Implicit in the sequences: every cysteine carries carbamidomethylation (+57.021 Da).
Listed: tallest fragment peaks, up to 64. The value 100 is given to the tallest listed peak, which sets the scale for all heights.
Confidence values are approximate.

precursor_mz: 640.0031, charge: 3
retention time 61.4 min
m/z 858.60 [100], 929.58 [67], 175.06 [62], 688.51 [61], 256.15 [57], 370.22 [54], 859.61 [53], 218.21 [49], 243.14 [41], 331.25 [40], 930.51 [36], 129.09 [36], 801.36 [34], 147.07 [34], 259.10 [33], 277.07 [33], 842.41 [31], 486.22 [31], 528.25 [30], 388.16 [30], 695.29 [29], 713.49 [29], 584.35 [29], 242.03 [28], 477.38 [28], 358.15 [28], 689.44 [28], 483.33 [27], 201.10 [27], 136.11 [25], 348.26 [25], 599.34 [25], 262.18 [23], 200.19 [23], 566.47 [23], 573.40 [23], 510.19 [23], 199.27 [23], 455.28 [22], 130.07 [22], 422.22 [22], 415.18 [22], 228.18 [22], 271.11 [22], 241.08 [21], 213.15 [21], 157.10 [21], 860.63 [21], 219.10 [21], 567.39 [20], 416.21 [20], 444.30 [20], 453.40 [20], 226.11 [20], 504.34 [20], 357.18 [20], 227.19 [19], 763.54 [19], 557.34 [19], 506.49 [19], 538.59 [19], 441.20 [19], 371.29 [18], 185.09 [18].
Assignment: [Formyl]-VKNLTEEM[Oxidation]AGLDEIIAK (prob. 50%) or VK[Formyl]NLTEEM[Oxidation]AGLDEIIAK (prob. 20%) or VKNLT[Formyl]EEM[Oxidation]AGLDEIIAK (prob. 5%)
Neutral mass: 1916.987 Da
Fragment matches (first sequence):
m/z 858.60 [100] "y8", 929.58 [67] "y9", 175.06 [62] "?", 688.51 [61] "y6", 256.15 [57] "b2", 370.22 [54] "b3", 859.61 [53] "y8 iso1", 218.21 [49] "y2", 243.14 [41] "?", 331.25 [40] "y3", 930.51 [36] "y9 iso1", 129.09 [36] "y1-18 or b2^2", 801.36 [34] "y7", 147.07 [34] "y1", 259.10 [33] "?", 277.07 [33] "?", 842.41 [31] "b7", 486.22 [31] "b8-18^2", 528.25 [30] "?", 388.16 [30] "?", 695.29 [29] "?", 713.49 [29] "b6", 584.35 [29] "b5", 242.03 [28] "?", 477.38 [28] "?", 358.15 [28] "?", 689.44 [28] "y6 iso1", 483.33 [27] "b4", 201.10 [27] "y2-17", 136.11 [25] "?", 348.26 [25] "?", 599.34 [25] "?", 262.18 [23] "?", 200.19 [23] "y2-18", 566.47 [23] "?", 573.40 [23] "y5", 510.19 [23] "?", 199.27 [23] "?", 455.28 [22] "a4", 130.07 [22] "?", 422.22 [22] "?", 415.18 [22] "?", 228.18 [22] "a2", 271.11 [22] "?", 241.08 [21] "?", 213.15 [21] "?", 157.10 [21] "?", 860.63 [21] "?", 219.10 [21] "?", 567.39 [20] "?", 416.21 [20] "?", 444.30 [20] "y4", 453.40 [20] "?", 226.11 [20] "?", 504.34 [20] "?", 357.18 [20] "b6^2", 227.19 [19] "?", 763.54 [19] "?", 557.34 [19] "?", 506.49 [19] "?", 538.59 [19] "?", 441.20 [19] "?", 371.29 [18] "b3 iso1", 185.09 [18] "?".

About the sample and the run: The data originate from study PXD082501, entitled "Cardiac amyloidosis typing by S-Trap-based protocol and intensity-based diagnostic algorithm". The origin of the sample is Homo sapiens. The study proposes an S-Trap-based microproteomics workflow on laser-capture microdissected Congo-red-positive areas of endomyocardial biopsies, with an intensity-based scoring algorithm for amyloid typing. Mass spectrometry typing was compared with immunohistochemistry and clinical data in patients with cardiac amyloidosis and inconclusive immunohistochemistry or atypical phenotype. Conditions of this sample: material: endomyocardial biopsy, amyloid-rich microdissected area; clinical group: cardiac amyloidosis; extract: S-Trap tryptic digest. Proteins were proteolysed with trypsin. Data were collected with HCD fragmentation on Orbitrap Fusion. Low-resolution MS/MS; allow 0.5 m/z on fragment masses.